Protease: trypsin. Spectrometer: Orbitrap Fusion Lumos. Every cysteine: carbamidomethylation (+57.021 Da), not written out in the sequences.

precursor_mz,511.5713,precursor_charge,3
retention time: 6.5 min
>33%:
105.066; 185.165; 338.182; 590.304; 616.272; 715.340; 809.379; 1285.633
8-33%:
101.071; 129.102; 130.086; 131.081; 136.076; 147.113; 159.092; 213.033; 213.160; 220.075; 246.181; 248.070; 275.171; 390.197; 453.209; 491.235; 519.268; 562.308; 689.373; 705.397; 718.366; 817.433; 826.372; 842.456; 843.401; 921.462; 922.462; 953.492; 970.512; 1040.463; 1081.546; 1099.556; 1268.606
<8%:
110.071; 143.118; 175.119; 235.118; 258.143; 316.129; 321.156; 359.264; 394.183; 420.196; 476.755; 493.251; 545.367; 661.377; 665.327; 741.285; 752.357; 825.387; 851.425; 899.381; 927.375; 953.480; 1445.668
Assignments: 1285.633 y10, 147.113 y1, 248.070 b2, 1268.606 y10-NH3, 1081.546 y9-H2O, 842.456 y7, 705.397 y6, 953.492 y8-NH3, 1099.556 y9, 159.092 imm W, 130.086 y1-NH3, 129.102 y1-H2O, 246.181 y2, 101.071 imm Q, 970.512 y8, 220.075 a2, 110.071 imm H, 476.755 y8-H2O++, 359.264 y3, 1445.668 y11, 545.367 y5
First choice: SCWEQHCSVLVK
Estimated confidence: 0.99
Formula: C65H101N19O20S2 | Mass error: +0.6 ppm | Explained intensity: 26% | Cleavages seen: 10 of 11 | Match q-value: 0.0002 | Measured neutral mass: 1531.692 Da | Residues the ladder does not order: S8-V9